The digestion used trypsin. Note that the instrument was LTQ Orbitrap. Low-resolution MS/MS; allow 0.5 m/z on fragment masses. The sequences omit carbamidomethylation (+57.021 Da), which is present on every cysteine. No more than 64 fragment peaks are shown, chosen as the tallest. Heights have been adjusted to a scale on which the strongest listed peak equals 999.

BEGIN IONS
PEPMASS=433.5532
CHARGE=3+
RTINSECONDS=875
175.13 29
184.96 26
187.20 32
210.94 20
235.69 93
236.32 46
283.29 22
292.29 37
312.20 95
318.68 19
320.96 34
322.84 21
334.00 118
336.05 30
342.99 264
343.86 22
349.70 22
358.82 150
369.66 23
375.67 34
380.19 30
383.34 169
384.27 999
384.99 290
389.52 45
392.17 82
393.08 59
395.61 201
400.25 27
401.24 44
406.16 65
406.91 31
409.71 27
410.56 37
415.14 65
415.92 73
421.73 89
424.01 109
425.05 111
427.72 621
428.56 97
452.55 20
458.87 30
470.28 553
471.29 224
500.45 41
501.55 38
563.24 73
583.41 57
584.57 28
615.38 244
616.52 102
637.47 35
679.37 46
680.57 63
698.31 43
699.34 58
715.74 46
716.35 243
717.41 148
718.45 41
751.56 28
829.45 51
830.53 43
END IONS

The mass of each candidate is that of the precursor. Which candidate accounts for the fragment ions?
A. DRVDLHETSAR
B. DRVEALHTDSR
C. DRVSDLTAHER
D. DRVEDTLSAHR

D; DRVEDTLSAHR. Counting the matched b and y ions gives 3 for A, 6 for B, 3 for C and 17 for D.

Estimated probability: 99%
Fragment assignments:
ion	m/z
y1	175.13
y4²⁺	235.69
y5²⁺	292.29
y2	312.20
y6²⁺	342.99
b6²⁺	358.82
y3	383.34
y10³⁺	395.61
y7²⁺	400.25
precursor-H2O³⁺	427.72
b8²⁺	458.87
y4	470.28
y4 iso1	471.29
b5	615.38
b5 iso1	616.52
b6-H2O	698.31
b6	716.35
b6 iso1	717.41
b7	829.45